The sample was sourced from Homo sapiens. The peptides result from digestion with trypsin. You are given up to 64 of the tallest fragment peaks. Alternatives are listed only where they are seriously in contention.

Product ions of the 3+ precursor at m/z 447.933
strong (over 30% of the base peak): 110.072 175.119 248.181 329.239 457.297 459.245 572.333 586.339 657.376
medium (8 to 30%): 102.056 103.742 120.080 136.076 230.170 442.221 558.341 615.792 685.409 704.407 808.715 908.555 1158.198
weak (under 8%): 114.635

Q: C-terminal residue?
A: Arginine, symbol R.

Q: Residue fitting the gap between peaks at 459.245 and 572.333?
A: Gap: 113.088 | Match: leucine or isoleucine (L/I) | Residue mass: 113.084

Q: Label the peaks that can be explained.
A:
102.056  imm E
110.072  imm H
120.080  imm F
175.119  y1
230.170  tag ion
329.239  b1
442.221  y3-NH3
457.297  b2
459.245  y3
558.341  a3
572.333  y4
586.339  b3
657.376  b4
685.409  y5

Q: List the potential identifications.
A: (+229.16)-VQEAIIHFR
How sure: 99%

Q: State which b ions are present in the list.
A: b1, b2, b3 and b4.